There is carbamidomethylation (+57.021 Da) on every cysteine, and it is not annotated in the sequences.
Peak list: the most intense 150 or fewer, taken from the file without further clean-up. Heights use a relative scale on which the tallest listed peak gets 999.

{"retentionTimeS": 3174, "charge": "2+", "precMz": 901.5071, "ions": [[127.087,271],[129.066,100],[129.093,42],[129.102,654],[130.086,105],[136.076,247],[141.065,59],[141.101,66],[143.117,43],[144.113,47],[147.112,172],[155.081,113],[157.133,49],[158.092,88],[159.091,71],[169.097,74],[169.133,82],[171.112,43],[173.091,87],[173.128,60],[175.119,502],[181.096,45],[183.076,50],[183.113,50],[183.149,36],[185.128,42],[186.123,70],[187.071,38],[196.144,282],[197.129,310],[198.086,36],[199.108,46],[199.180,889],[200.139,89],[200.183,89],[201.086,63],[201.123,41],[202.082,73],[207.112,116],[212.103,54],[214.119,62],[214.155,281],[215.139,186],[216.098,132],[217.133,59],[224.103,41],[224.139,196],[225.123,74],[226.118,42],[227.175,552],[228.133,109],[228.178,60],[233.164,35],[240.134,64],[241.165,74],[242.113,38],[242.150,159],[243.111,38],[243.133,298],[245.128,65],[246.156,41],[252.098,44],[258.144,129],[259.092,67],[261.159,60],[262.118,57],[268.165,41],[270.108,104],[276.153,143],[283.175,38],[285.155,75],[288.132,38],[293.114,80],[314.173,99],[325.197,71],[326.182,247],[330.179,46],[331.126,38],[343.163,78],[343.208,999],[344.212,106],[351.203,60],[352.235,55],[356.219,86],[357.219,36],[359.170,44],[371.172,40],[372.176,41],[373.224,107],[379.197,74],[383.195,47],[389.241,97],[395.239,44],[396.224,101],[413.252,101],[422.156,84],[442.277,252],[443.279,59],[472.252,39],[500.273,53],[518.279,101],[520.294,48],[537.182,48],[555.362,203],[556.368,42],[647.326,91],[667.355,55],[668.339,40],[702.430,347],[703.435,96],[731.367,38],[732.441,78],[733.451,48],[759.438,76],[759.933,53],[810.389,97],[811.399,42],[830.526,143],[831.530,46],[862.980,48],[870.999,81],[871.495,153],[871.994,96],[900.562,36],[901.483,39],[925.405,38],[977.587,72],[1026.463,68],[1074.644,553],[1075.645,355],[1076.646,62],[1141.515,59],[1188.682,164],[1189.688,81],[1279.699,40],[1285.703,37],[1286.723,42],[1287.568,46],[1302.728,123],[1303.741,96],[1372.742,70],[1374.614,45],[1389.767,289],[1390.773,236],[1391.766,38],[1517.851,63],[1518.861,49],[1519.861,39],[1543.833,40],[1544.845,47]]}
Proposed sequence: QLK[Carbamyl]SNNPFKFLVPAR [0.85] or [Carbamyl]-QLKSNNPFKFLVPAR [0.05]
The peaks do not settle the modification site.
Modifications: carbamylation on K3 | Mass error: -0.1 ppm | Matched intensity: 41% | Cleavages seen: 13 of 14 | Neutral mass: 1801.000 Da | Order not shown by the fragments: Q1-L2
Labelled peaks (best match):
  158.092 y1-NH3
  175.119 y1
  214.155 a2
  224.139 b2-H2O
  225.123 b2-NH3
  242.150 b2
  246.156 y2
  268.165 internal VPA
  325.197 y3-H2O
  326.182 y3-NH3
  343.208 y3
  344.212 y3 M+1
  359.170 internal NPF
  373.224 internal PFK
  395.239 b3-H2O
  396.224 b3-NH3
  413.252 b3
  442.277 y4
  443.279 y4 M+1
  500.273 b4
  520.294 internal PFKF
  555.362 y5
  556.368 y5 M+1
  702.430 y6
  703.435 y6 M+1
  732.441 internal PFKFLV
  733.451 internal PFKFLV M+1
  830.526 y7
  831.530 y7 M+1
  977.587 y8
  1074.644 y9
  1075.645 y9 M+1
  1076.646 y9 M+2
  1188.682 y10
  1189.688 y10 M+1
  1285.703 y11-NH3
  1302.728 y11
  1303.741 y11 M+1
  1372.742 y12-NH3
  1389.767 y12
  1390.773 y12 M+1
  1391.766 y12 M+2
  1543.833 y13-NH3
  1544.845 y13-NH3 M+1

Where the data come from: Digested with trypsin. Dissociation method: HCD.